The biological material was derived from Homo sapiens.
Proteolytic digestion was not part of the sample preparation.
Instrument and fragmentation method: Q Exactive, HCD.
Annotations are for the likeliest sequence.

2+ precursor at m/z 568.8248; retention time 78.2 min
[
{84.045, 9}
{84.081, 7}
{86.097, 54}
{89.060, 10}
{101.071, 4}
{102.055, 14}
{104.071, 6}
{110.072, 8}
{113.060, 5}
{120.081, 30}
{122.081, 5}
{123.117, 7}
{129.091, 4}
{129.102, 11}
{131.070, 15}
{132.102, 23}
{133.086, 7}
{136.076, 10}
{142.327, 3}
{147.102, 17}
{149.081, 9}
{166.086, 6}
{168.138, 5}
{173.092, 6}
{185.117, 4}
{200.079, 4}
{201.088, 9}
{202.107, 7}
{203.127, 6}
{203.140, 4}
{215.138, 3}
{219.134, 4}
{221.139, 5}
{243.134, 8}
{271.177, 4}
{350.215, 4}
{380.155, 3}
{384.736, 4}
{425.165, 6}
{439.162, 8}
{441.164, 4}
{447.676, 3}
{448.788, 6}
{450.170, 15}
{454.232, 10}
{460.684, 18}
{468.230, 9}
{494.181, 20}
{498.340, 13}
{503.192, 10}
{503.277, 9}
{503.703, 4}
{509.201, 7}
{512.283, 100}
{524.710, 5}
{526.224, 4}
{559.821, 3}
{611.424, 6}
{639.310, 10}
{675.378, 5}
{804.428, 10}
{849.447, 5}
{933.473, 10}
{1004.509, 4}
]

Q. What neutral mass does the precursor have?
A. Subtract 1.00728 from the m/z and multiply the result by 2: 1135.635 Da.

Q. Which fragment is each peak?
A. 132.102 = y1; 498.340 = y4; 611.424 = y5; 448.788 = y7^2; 526.224 = b4; 639.310 = b5; 849.447 = b7; 503.277 = b8^2; 271.177 = y2-NH3; 380.155 = b3-NH3; 509.201 = b4-NH3; 84.045 = a1; 559.821 = precursor-H2O^2; 86.097 = L/I immonium; 101.071 = Q immonium; 102.055 = E immonium

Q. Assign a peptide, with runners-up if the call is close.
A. [Gln->pyro-Glu]-QERELPLRL
Confidence: 99%

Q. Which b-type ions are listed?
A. b4, b5, b7 and b8.

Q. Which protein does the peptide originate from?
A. Bromo adjacent homology domain-containing 1 protein (BAHD1, Q8TBE0), residues 217 to 225.

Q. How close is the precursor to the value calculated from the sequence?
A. The calculated m/z is 568.8248, so the error is +0.1 ppm.

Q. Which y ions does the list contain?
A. y1, y4, y5 and y7.